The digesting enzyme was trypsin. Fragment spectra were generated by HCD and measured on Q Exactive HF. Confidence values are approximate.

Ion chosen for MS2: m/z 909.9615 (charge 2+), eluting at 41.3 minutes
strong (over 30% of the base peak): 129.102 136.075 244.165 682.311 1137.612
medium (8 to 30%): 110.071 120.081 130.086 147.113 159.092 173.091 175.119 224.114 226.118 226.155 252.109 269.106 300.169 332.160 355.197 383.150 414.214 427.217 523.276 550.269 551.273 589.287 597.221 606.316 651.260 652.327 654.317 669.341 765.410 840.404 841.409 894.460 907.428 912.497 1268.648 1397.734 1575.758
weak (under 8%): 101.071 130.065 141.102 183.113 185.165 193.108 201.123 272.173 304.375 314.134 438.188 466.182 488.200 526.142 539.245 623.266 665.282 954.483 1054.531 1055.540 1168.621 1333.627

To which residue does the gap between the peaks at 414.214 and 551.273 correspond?
The distance between the peaks is 137.059, which fits the residue mass of histidine (H), 137.059.

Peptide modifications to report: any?
Negative.

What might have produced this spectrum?
LWNHMPQPSELLEPK
How sure: firm

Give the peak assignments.
147.113: y1
244.165: y2
912.497: y8
1137.612: y10
1268.648: y11
300.169: b2
414.214: b3
551.273: b4
682.311: b5
907.428: b7
1333.627: b11
1575.758: b13
129.102: y1-H2O
130.086: y1-NH3
226.155: y2-H2O
355.197: y3-H2O
665.282: b5-NH3
272.173: a2
523.276: a4
654.317: a5
224.114: internal NH-CO
226.118: internal PQ
252.109: internal NH
269.106: internal HM
314.134: internal PSE
383.150: internal NHM
427.217: internal PSEL
438.188: internal WNH
539.245: internal PQPSE
652.327: internal PQPSEL
669.341: internal PSELLE
101.071: Imm-Q
110.071: Imm-H
159.092: Imm-W

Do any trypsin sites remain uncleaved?
Missed sites: 0.